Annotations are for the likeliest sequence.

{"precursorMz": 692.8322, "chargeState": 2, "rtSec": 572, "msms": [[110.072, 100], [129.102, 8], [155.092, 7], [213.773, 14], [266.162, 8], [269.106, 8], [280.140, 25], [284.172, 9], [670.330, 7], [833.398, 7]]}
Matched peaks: y2 284.172; b3 280.140; b6 670.330; b7 833.398; y1-H2O 129.102; y2-H2O 266.162; HM internal 269.106; immonium H 110.072
Suggested sequence: AAHQYVYHMHK
Confidence: high, 90%
Not ruled out: none
Mods: none; Molecular formula: C63H89N19O15S; Precursor mass error: -0.6 ppm; Matched intensity: 89%; Cleavages seen: 4 of 10

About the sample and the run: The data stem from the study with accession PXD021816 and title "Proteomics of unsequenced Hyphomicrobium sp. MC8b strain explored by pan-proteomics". The specimen is from Hyphomicrobium sp. MC8b. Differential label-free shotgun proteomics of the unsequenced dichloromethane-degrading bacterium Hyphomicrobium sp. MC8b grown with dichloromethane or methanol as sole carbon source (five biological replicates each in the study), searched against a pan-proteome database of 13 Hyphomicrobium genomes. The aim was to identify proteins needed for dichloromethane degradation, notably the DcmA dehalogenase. Recorded for this sample: strain: MC8b; material: cells; medium: mineral minimal medium; time: exponential phase; genome: PRJEB40967. The enzyme used for digestion was trypsin. These spectra were measured on Q Exactive HF.